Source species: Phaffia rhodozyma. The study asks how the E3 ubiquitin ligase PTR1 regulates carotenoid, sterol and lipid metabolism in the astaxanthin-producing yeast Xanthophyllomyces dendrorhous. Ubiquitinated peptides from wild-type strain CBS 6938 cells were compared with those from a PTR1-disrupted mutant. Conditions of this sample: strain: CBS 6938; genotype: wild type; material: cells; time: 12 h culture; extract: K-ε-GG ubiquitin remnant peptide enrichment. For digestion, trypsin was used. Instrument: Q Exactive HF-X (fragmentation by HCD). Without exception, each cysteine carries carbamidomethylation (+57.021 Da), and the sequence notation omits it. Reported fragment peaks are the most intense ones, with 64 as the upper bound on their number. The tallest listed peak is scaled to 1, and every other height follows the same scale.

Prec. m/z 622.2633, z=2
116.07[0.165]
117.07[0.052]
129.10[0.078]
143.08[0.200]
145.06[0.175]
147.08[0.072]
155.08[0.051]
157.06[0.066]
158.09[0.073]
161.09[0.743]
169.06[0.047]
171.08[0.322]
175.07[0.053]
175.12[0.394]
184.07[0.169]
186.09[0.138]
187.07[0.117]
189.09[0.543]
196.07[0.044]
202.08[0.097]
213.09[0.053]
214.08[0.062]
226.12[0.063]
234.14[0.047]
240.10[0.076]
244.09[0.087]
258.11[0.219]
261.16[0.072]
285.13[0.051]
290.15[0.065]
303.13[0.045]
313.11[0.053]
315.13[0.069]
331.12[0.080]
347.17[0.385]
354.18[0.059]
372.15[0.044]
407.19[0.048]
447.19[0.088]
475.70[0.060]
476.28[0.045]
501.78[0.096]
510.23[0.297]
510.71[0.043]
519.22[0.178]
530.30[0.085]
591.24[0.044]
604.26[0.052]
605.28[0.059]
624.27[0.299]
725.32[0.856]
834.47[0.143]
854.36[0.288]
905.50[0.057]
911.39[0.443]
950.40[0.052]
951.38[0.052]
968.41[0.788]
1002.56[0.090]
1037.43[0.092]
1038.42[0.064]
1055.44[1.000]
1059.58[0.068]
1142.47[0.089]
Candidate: TSSGGETNYGDR - 99%
Chemical formula: C48H74N16O23
Precursor mass error: +0.6 ppm
Intensity explained: 80%
Bonds covered: 11 of 11
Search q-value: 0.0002
From protein: Uncharacterized protein (A0A0F7STM7)
Location: 24-35
Order not shown by the fragments: none
Annotation: {"int SG-CO": 117.07, "int SG": 145.06, "int SS-CO": 147.08, "int SS-H2O": 157.06, "y1-NH3+": 158.09, "a2+": 161.09, "int GE-H2O": 169.06, "b2-H2O+": 171.08, "int SS": 175.07, "y1+": 175.12, "int SGG-H2O": 184.07, "int GE": 187.07, "b2+": 189.09, "int SGG": 202.08, "int GGE": 244.09, "b3-H2O+": 258.11, "y2+": 290.15, "b4-H2O+": 315.13, "int SGGE": 331.12, "y3+": 347.17, "b5-H2O+": 372.15, "y8-H2O++": 447.19, "y9-H2O++": 475.70, "y4+": 510.23, "y10-H2O++": 519.22, "y5+": 624.27, "y6+": 725.32, "y7+": 854.36, "y8+": 911.39, "y9-H2O+": 950.40, "y9-NH3+": 951.38, "y9+": 968.41, "y10-H2O+": 1037.43, "y10-NH3+": 1038.42, "y10+": 1055.44, "y11+": 1142.47}